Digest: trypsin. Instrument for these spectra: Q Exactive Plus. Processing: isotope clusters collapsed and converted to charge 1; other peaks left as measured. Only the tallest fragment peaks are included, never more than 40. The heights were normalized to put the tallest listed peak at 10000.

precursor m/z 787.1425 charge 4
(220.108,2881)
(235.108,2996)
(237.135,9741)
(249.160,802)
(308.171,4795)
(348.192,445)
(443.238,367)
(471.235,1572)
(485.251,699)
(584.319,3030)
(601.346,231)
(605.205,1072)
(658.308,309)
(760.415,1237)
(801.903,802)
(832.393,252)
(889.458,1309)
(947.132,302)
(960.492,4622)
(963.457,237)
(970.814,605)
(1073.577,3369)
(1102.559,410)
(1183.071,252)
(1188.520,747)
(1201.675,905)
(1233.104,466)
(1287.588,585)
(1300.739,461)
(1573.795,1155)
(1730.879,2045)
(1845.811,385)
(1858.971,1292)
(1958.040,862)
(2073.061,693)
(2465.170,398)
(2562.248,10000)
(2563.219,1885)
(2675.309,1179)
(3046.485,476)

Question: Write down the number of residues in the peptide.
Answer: 27 residues long.

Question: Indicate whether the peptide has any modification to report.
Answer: Yes, the peptide has carbamidomethylation on C8 and carbamidomethylation on C22.

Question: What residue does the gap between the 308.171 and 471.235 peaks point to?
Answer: The interval measures 163.064 and matches tyrosine (Y), residue mass 163.063.

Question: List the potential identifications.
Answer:
  VHAYLPTC[+57.0215]MDVKEGDEVKIAEC[+57.0215]RPLSK	very strong, 99%

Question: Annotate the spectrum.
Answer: internal-AY 235.108, b2 237.135, b3 308.171, internal-AYL 348.192, a4 443.238, b4 471.235, internal-HAYL 485.251, b5 584.319, y10++ 601.346, internal-PTC[+57.0215]MD 605.205, y6 760.415, y7 889.458, y8 960.492, y9 1073.577, y19++ 1102.559, b10 1188.520, y10 1201.675, y21++ 1233.104, b11 1287.588, y11 1300.739, y15 1730.879, b16 1845.811, y16 1858.971, y17 1958.040, y18 2073.061, y21 2465.170, y22 2562.248, y23 2675.309, y26 3046.485